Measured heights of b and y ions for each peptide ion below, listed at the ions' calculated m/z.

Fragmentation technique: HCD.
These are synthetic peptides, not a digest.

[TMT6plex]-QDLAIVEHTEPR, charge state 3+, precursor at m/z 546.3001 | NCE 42
mass:175.119 | h:18 | annotation:y1; mass:272.172 | h:89 | annotation:y2; mass:320.164 | h:8 | annotation:y5(2+)
mass:358.229 | h:10 | annotation:b1; mass:401.214 | h:5 | annotation:y3; mass:473.256 | h:76 | annotation:b2
mass:502.262 | h:25 | annotation:y4; mass:586.340 | h:58 | annotation:b3; mass:639.321 | h:26 | annotation:y5
mass:640.336 | h:6 | annotation:y11(2+); mass:657.377 | h:100 | annotation:b4; mass:768.363 | h:18 | annotation:y6
mass:770.461 | h:31 | annotation:b5; mass:867.432 | h:12 | annotation:y7; mass:869.529 | h:6 | annotation:b6
mass:980.516 | h:3 | annotation:y8; mass:998.572 | h:5 | annotation:b7; mass:1051.553 | h:1 | annotation:y9

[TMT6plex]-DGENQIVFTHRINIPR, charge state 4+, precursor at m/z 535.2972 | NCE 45
mass:175.119 | h:40 | annotation:y1; mass:272.172 | h:31 | annotation:y2; mass:302.519 | h:1 | annotation:y7(3+)
mass:345.197 | h:42 | annotation:b1; mass:384.746 | h:4 | annotation:y6(2+); mass:385.256 | h:7 | annotation:y3
mass:402.219 | h:84 | annotation:b2; mass:453.275 | h:17 | annotation:y7(2+); mass:499.299 | h:15 | annotation:y4
mass:503.799 | h:18 | annotation:y8(2+); mass:531.261 | h:100 | annotation:b3; mass:577.333 | h:39 | annotation:y9(2+)
mass:612.383 | h:31 | annotation:y5; mass:626.867 | h:48 | annotation:y10(2+); mass:645.304 | h:53 | annotation:b4
mass:683.409 | h:8 | annotation:y11(2+); mass:773.363 | h:34 | annotation:b5; mass:886.447 | h:2 | annotation:b6

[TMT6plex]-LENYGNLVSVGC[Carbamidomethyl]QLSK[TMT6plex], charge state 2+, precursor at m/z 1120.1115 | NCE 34
mass:343.254 | h:43 | annotation:b1; mass:376.276 | h:54 | annotation:y1; mass:463.308 | h:70 | annotation:y2
mass:472.297 | h:55 | annotation:b2; mass:576.392 | h:27 | annotation:y3; mass:586.340 | h:47 | annotation:b3
mass:704.450 | h:15 | annotation:y4; mass:749.403 | h:33 | annotation:b4; mass:806.425 | h:19 | annotation:b5
mass:864.481 | h:13 | annotation:y5; mass:920.468 | h:50 | annotation:b6; mass:921.503 | h:100 | annotation:y6
mass:1020.571 | h:28 | annotation:y7; mass:1033.552 | h:52 | annotation:b7; mass:1107.603 | h:83 | annotation:y8
mass:1132.620 | h:58 | annotation:b8; mass:1206.671 | h:27 | annotation:y9; mass:1219.652 | h:22 | annotation:b9
mass:1318.720 | h:13 | annotation:b10; mass:1319.755 | h:14 | annotation:y10; mass:1375.742 | h:4 | annotation:b11
mass:1433.798 | h:6 | annotation:y11; mass:1490.820 | h:12 | annotation:y12; mass:1535.773 | h:2 | annotation:b12
mass:1653.883 | h:5 | annotation:y13; mass:1663.831 | h:3 | annotation:b13; mass:1767.926 | h:4 | annotation:y14
mass:1776.915 | h:2 | annotation:b14

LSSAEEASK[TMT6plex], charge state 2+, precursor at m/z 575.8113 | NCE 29
mass:201.123 | h:11 | annotation:b2; mass:288.155 | h:5 | annotation:b3; mass:359.193 | h:6 | annotation:b4
mass:376.276 | h:40 | annotation:y1; mass:432.237 | h:4 | annotation:y6(2+); mass:463.308 | h:98 | annotation:y2
mass:475.753 | h:4 | annotation:y7(2+); mass:488.235 | h:11 | annotation:b5; mass:519.269 | h:4 | annotation:y8(2+)
mass:534.345 | h:100 | annotation:y3; mass:617.278 | h:4 | annotation:b6; mass:663.387 | h:79 | annotation:y4
mass:688.315 | h:6 | annotation:b7; mass:792.430 | h:48 | annotation:y5; mass:863.467 | h:13 | annotation:y6
mass:950.499 | h:12 | annotation:y7

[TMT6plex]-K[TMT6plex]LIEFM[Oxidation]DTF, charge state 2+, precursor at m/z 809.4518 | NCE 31
mass:166.086 | h:9 | annotation:y1; mass:267.134 | h:12 | annotation:y2; mass:471.823 | h:64 | annotation:b4(2+)
mass:529.196 | h:3 | annotation:y4; mass:545.357 | h:55 | annotation:b5(2+); mass:587.428 | h:16 | annotation:b1
mass:618.875 | h:28 | annotation:b6(2+); mass:676.388 | h:100 | annotation:b7(2+); mass:700.512 | h:17 | annotation:b2
mass:726.912 | h:34 | annotation:b8(2+); mass:813.596 | h:21 | annotation:b3; mass:942.639 | h:31 | annotation:b4
mass:1089.707 | h:16 | annotation:b5; mass:1236.743 | h:3 | annotation:b6; mass:1351.770 | h:2 | annotation:b7

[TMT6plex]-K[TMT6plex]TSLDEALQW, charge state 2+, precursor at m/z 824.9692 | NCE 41
mass:205.097 | h:5 | annotation:y1; mass:333.156 | h:1 | annotation:y2; mass:502.313 | h:100 | annotation:b5(2+)
mass:566.834 | h:80 | annotation:b6(2+); mass:587.428 | h:10 | annotation:b1; mass:602.353 | h:34 | annotation:b7(2+)
mass:658.895 | h:4 | annotation:b8(2+); mass:688.476 | h:4 | annotation:b2; mass:775.508 | h:5 | annotation:b3
mass:888.592 | h:4 | annotation:b4; mass:1003.619 | h:34 | annotation:b5; mass:1132.661 | h:24 | annotation:b6
mass:1203.698 | h:14 | annotation:b7; mass:1316.783 | h:2 | annotation:b8

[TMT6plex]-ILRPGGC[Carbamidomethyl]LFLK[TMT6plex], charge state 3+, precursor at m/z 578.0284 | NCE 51
mass:306.723 | h:5 | annotation:b3(2+); mass:343.254 | h:100 | annotation:b1; mass:376.276 | h:82 | annotation:y1
mass:383.760 | h:2 | annotation:b5(2+); mass:412.271 | h:6 | annotation:b6(2+); mass:456.338 | h:50 | annotation:b2
mass:483.786 | h:2 | annotation:y6(2+); mass:489.360 | h:47 | annotation:y2; mass:492.287 | h:20 | annotation:b7(2+)
mass:548.829 | h:5 | annotation:b8(2+); mass:612.439 | h:6 | annotation:b3; mass:622.363 | h:2 | annotation:b9(2+)
mass:636.428 | h:26 | annotation:y3; mass:823.535 | h:4 | annotation:b6; mass:983.566 | h:3 | annotation:b7
mass:1023.586 | h:2 | annotation:y7; mass:1096.650 | h:3 | annotation:b8; mass:1120.639 | h:3 | annotation:y8
mass:1243.718 | h:1 | annotation:b9

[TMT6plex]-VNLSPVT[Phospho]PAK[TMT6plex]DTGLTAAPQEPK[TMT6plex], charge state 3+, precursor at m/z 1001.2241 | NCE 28
mass:329.239 | h:11 | annotation:b1; mass:376.276 | h:14 | annotation:y1; mass:414.245 | h:3 | annotation:y5(2+)
mass:443.282 | h:7 | annotation:b2; mass:473.328 | h:50 | annotation:y2; mass:556.366 | h:11 | annotation:b3
mass:602.371 | h:6 | annotation:y3; mass:643.398 | h:25 | annotation:b4; mass:730.430 | h:2 | annotation:y4
mass:773.444 | h:7 | annotation:b10(2+); mass:827.482 | h:41 | annotation:y5; mass:830.957 | h:12 | annotation:b11(2+)
mass:839.519 | h:5 | annotation:b6; mass:898.520 | h:10 | annotation:y6; mass:943.043 | h:2 | annotation:y14(2+)
mass:966.534 | h:6 | annotation:b14(2+); mass:969.557 | h:100 | annotation:y7; mass:991.570 | h:71 | annotation:y15(2+)
mass:1017.058 | h:3 | annotation:b15(2+); mass:1052.576 | h:4 | annotation:b16(2+); mass:1070.604 | h:4 | annotation:y8
mass:1088.095 | h:16 | annotation:b17(2+); mass:1180.137 | h:3 | annotation:y18(2+); mass:1200.651 | h:2 | annotation:b19(2+)
mass:1240.710 | h:3 | annotation:y10; mass:1265.172 | h:5 | annotation:b20(2+); mass:1341.758 | h:6 | annotation:y11
mass:1456.785 | h:3 | annotation:y12

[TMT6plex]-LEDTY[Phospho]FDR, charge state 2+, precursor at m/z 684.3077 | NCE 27
mass:175.119 | h:100 | annotation:y1; mass:290.146 | h:5 | annotation:y2; mass:343.254 | h:20 | annotation:b1
mass:472.297 | h:18 | annotation:b2; mass:587.324 | h:72 | annotation:b3; mass:688.371 | h:9 | annotation:b4
mass:781.292 | h:56 | annotation:y5; mass:896.319 | h:18 | annotation:y6; mass:931.401 | h:15 | annotation:b5
mass:1025.361 | h:12 | annotation:y7; mass:1078.470 | h:9 | annotation:b6; mass:1193.496 | h:48 | annotation:b7